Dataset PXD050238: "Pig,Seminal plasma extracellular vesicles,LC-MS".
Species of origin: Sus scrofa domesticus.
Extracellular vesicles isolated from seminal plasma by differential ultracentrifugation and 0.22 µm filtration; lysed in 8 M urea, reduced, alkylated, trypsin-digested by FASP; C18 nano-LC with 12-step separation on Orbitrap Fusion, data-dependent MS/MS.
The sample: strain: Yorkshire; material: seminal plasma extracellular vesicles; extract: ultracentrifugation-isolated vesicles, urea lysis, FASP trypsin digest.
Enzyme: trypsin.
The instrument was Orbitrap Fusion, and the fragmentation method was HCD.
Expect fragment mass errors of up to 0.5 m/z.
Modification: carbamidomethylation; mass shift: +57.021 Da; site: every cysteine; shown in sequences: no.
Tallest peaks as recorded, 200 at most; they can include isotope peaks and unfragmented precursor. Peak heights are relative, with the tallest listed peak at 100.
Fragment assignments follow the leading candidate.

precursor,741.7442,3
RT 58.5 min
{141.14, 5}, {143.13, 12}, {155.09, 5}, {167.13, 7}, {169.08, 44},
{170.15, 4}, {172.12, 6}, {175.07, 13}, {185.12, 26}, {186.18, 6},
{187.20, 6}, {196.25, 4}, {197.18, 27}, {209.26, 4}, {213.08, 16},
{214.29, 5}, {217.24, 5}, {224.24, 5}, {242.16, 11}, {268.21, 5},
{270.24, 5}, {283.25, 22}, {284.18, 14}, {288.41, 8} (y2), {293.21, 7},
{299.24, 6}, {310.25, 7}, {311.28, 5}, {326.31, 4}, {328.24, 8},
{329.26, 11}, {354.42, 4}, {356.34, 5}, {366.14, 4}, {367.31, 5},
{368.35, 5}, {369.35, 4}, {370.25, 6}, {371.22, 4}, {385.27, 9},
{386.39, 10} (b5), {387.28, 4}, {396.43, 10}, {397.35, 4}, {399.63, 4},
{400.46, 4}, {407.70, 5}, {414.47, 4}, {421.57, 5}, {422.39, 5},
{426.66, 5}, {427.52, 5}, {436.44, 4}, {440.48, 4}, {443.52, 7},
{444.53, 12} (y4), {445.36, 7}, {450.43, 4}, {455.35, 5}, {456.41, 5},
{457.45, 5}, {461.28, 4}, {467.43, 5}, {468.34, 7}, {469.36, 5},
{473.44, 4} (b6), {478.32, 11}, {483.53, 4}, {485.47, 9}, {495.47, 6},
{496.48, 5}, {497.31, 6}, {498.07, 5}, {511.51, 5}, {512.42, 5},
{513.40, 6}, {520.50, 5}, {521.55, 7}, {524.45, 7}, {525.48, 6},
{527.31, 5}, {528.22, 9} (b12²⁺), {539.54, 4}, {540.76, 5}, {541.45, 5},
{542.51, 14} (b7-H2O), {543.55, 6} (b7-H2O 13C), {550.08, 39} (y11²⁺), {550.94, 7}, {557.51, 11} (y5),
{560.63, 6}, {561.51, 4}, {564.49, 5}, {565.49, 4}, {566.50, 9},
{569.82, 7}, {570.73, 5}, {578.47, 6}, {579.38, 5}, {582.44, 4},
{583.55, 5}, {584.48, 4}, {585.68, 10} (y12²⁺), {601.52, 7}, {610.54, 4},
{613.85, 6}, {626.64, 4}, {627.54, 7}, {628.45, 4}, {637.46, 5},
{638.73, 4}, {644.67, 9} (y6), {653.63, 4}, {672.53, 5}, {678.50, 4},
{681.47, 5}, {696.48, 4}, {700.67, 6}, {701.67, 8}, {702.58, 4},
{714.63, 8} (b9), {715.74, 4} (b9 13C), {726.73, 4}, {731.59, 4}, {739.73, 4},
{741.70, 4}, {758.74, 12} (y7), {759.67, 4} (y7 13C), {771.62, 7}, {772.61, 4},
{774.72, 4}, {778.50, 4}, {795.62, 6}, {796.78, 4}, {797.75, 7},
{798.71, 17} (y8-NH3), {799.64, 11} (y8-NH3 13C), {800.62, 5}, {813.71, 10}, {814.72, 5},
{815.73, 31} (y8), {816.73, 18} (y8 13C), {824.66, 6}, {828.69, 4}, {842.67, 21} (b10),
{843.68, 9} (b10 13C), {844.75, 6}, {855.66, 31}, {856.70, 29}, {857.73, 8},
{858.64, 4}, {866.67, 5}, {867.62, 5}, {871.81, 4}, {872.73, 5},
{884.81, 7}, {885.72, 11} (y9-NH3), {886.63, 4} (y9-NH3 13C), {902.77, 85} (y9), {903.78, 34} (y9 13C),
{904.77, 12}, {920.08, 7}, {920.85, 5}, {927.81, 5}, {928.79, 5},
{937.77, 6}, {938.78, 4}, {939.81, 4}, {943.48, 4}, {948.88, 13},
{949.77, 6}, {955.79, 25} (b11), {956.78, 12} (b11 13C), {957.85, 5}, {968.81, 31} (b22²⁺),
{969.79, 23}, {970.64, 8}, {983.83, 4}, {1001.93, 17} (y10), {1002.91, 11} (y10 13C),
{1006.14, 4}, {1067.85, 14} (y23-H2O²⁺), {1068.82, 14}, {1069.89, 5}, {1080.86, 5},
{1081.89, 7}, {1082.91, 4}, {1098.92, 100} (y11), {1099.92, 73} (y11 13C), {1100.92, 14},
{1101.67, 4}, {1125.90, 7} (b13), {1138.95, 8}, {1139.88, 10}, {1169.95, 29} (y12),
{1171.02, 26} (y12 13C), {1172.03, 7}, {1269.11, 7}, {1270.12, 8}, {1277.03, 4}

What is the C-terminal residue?
Arginine, R.

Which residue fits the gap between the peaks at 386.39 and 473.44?
The gap amounts to 87.05; the matching residue is serine (S) at residue mass 87.03.

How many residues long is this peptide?
The peptide has 24 residues.

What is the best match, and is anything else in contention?
AAVSGSSPGQLVAPVSGNSLGVLR
Est. probability: 0.99
Other contenders: none found

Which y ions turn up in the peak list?
y2, y4, y5, y6, y7, y8, y9, y10, y11 and y12.

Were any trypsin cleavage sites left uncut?
No missed sites.

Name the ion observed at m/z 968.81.
The annotation at m/z 968.81 is b22²⁺, which stands for the first 22 residues (AAVSGSSPGQLVAPVSGNSLGV), charge 2+.

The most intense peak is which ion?
m/z 1098.92 is labelled y11, which refers to the last 11 residues (PVSGNSLGVLR), charge 1+.